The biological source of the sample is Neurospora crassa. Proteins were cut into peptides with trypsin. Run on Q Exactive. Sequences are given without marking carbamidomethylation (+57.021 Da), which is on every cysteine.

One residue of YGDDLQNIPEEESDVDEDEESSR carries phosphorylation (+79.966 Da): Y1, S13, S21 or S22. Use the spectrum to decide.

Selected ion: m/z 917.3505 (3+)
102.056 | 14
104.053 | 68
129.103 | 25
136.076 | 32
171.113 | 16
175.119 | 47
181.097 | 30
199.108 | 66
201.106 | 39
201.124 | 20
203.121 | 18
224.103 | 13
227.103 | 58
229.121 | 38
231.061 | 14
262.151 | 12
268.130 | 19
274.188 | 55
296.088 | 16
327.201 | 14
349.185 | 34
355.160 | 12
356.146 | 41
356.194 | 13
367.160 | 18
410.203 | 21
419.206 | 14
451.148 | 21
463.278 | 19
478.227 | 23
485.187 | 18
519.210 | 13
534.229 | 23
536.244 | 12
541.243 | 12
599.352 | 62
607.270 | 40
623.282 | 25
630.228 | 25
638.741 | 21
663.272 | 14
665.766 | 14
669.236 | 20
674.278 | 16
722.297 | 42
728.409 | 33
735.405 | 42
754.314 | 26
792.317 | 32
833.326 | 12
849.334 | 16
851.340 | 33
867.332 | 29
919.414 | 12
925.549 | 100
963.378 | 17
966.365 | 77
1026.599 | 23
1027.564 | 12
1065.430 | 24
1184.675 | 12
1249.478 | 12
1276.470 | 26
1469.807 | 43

The ions y5+ at 607.270, y6+ at 722.297 and y8+ at 966.365 fit S13 and not S21. The assignment to S13 agrees with y5+ at 607.270, y6+ at 722.297 and y8+ at 966.365, while the assignment to S22 does not. Checked against b4+ at 451.148 and b8+ at 919.414: S13 fits, no fit for Y1. So it is S13: YGDDLQNIPEEES[Phospho]DVDEDEESSR.

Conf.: almost certain
Peak labels:
- 966.365: y8+
- 175.119: y1+
- 722.297: y6+
- 356.146: int. PEE
- 607.270: y5+
- 349.185: y3+
- 851.340: y7+
- 136.076: Y immonium
- 867.332: y15-H3PO4++
- 1065.430: y9+
- 478.227: y4+
- 451.148: b4+
- 485.187: int. PEEE
- 674.278: b6-H2O+
- 102.056: E immonium
- 356.194: int. LQN
- 833.326: y7-H2O+
- 919.414: b8+
- 262.151: y2+
- 1249.478: y11-H3PO4+